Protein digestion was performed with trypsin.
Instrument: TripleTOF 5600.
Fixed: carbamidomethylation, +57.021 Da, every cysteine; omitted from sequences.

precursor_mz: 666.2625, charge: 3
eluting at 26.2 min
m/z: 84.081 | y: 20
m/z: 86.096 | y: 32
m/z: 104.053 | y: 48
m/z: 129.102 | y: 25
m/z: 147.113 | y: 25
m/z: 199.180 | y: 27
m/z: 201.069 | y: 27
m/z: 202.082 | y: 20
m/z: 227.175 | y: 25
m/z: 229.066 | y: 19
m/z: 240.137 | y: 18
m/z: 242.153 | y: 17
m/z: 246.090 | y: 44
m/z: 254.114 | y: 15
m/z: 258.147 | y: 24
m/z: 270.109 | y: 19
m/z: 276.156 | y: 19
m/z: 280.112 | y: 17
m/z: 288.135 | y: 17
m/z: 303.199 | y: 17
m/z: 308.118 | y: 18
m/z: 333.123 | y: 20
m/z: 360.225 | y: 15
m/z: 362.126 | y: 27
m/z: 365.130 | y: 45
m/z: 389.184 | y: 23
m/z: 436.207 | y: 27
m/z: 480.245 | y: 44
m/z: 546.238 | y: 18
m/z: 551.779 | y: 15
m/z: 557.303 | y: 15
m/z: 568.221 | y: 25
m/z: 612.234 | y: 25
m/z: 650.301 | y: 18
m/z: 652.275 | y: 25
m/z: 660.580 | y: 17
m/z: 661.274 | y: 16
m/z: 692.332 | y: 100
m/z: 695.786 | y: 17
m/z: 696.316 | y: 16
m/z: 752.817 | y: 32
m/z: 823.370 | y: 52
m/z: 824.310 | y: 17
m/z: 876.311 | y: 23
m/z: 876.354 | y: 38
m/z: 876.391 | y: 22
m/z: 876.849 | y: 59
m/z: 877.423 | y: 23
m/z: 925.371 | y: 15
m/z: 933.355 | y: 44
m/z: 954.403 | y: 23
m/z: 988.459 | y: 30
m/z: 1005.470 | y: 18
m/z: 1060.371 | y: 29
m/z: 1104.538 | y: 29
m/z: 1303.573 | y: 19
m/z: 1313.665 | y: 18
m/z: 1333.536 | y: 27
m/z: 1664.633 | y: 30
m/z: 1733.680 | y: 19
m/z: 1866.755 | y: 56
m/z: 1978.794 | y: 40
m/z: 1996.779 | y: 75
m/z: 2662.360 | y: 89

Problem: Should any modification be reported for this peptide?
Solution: No.

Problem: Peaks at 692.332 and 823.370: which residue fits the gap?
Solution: Peak-to-peak difference 131.038; matches methionine (M), residue mass 131.040.

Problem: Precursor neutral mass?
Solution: (m/z − 1.00728) × 3 = 1995.766 Da.

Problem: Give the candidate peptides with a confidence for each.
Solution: {"MNSCNSPDHMMPDGFEK": "firm, 99%"}

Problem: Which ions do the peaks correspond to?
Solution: y6 = 692.332, prec = 1996.779, y15^2+ M+1 = 876.849, y7 = 823.370, imm M = 104.053, y16^2+ = 933.355, b2 = 246.090, y4 = 480.245, y15^2+ = 876.354, y13^2+ = 752.817, y14 = 1664.633, internal-PDHMM = 612.234, y11^2+ = 652.275, y1-H2O = 129.102, y1 = 147.113, y2-H2O = 258.147, y8 = 954.403, imm K-NH3 = 84.081, b3 = 333.123, y2 = 276.156, b2-NH3 = 229.066, internal-PDG = 270.109, y11 = 1303.573, y15-H2O = 1733.680, y9^2+ = 546.238, prec-NH3^3+ = 660.580, y12^2+ = 695.786, y14-NH3^2+ = 824.310